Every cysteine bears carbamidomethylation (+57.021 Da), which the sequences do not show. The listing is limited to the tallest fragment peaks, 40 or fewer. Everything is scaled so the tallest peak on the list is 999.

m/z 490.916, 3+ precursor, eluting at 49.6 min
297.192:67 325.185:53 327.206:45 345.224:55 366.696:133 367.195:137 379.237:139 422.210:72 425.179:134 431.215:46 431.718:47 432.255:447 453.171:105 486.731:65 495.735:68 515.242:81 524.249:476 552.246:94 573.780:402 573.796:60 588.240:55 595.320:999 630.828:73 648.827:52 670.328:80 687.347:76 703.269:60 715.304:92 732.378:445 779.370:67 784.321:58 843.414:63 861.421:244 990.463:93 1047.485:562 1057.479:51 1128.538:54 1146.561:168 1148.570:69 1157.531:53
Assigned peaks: a3 297.192; b3 325.185; y3 345.224; y6 2+ 366.696; y7-H2O 2+ 422.210; y7 2+ 431.215; y7 2+ isotope 431.718; y4 432.255; int. GEEH 453.171; y8-H2O 2+ 486.731; y8 2+ 495.735; y9-H2O 2+ 515.242; y9 2+ 524.249; y10 2+ 573.780; y5 595.320; y12 2+ 687.347; y6 732.378; y7-H2O 843.414; y7 861.421; y8 990.463; y9 1047.485; y10-H2O 1128.538; y10 1146.561
Peptide: PNIVGEEHYSVAR - 0.99
Modifications: none
Molecular formula: C64H99N19O21
Calculated mass: 1469.7263 Da
Matched intensity: 79%
Backbone bonds with an ion: 9 of 12
Observed mass: 1469.726 Da
Order not fixed by the main ion series: N2-I3, V11-R13

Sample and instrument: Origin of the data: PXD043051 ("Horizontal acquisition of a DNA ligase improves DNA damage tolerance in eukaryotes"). Source species: Adineta vaga. Sample details: material: whole animal soluble protein extract. Proteins were cut into peptides with trypsin. Spectrometer: timsTOF Pro.